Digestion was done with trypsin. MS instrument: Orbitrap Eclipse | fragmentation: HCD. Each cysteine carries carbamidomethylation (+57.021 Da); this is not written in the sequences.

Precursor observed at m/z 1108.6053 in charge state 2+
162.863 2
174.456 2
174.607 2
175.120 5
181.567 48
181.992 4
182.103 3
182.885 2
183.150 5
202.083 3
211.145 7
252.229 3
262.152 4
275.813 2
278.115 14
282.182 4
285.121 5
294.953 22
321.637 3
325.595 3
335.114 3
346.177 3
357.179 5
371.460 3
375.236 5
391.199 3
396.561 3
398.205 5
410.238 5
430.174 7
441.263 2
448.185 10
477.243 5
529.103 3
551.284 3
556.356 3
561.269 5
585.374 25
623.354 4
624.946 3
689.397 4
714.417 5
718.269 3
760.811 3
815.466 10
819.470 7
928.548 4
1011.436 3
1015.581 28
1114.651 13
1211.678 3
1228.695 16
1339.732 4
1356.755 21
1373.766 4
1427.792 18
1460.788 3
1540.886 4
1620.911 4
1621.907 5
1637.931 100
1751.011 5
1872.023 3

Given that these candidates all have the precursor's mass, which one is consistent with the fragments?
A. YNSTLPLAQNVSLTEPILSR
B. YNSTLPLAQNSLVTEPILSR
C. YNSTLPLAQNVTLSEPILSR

A, sequence YNSTLPLAQNVSLTEPILSR. How many b and y ions match? 17 for A, 15 for B and 15 for C.

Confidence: firm
Ions assigned: 175.120: y1 | 183.150: internal LP-CO | 202.083: internal NS | 211.145: internal LP | 262.152: y2 | 278.115: b2 | 282.182: internal PLA | 375.236: y3 | 410.238: internal PLAQ | 448.185: b4-H2O | 561.269: b5-H2O | 585.374: y5 | 623.354: internal PLAQNV | 714.417: y6 | 815.466: y7 | 819.470: y15^2+ | 928.548: y8 | 1015.581: y9 | 1114.651: y10 | 1211.678: y11-NH3 | 1228.695: y11 | 1339.732: y12-NH3 | 1356.755: y12 | 1427.792: y13 | 1540.886: y14 | 1620.911: y15-NH3 | 1621.907: y15-NH3 13C | 1637.931: y15 | 1751.011: y16